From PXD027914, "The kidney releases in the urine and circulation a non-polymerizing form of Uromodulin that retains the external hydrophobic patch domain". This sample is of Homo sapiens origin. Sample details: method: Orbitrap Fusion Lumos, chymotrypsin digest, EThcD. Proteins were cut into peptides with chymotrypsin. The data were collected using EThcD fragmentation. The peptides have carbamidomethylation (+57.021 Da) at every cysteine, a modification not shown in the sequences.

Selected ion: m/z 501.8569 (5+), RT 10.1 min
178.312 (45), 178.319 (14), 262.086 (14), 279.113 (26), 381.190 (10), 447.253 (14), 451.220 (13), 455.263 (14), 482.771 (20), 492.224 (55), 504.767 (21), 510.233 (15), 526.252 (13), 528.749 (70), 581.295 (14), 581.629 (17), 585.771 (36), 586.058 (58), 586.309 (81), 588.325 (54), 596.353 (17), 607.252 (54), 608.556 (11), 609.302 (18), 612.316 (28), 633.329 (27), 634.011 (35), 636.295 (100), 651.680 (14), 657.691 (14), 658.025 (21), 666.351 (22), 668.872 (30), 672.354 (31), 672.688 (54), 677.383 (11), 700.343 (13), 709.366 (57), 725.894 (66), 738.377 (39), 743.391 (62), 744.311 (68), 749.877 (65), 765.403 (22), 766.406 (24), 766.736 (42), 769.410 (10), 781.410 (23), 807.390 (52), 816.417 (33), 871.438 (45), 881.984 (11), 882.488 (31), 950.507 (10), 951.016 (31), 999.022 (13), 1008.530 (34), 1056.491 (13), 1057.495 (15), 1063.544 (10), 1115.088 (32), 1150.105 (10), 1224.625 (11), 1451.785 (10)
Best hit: TCNVDHKPSNTKVDKRVESKY [almost certain, 99%]
Molecular formula: C105H173N33O36S; Monoisotopic mass: 2504.2442 Da; Precursor error: +1.6 ppm; Matched intensity: 71%; Bonds covered: 16 of 20; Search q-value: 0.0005; Protein: Immunoglobulin heavy constant gamma 4 (IGHG4, P01861); Position in protein: 82-102; Organism: Homo sapiens; Precursor neutral mass: 2504.248 Da
Ion assignments:
y4	526.25
y7(2+)	455.26
z3	381.19
z4	510.23
z5	609.30
z6	765.40
z7(2+)	447.25
z8	1008.53
z8(2+)	504.77
z11(2+)	668.87
z12(2+)	725.89
z13(2+)	769.41
z15(2+)	881.98
z15(3+)	588.33
z16(2+)	950.51
z16(3+)	634.01
z17(3+)	672.35
z19(3+)	743.39
b2	262.09
c2	279.11
c4	492.22
c5	607.25
c6	744.31
c9	1056.49
c9(2+)	528.75
c10(2+)	585.77
c11(2+)	636.30
c12(2+)	700.34
c13(2+)	749.88
c14(2+)	807.39
c15(2+)	871.44
c15(3+)	581.30
c16(3+)	633.33
c17(2+)	999.02
c17(3+)	666.35
c18(2+)	1063.54
c18(3+)	709.37
c19(3+)	738.38
z6+H	766.41
z12+H	1451.79
c15(3+) isotope	581.63
z17(3+) isotope	672.69
c9 isotope	1057.50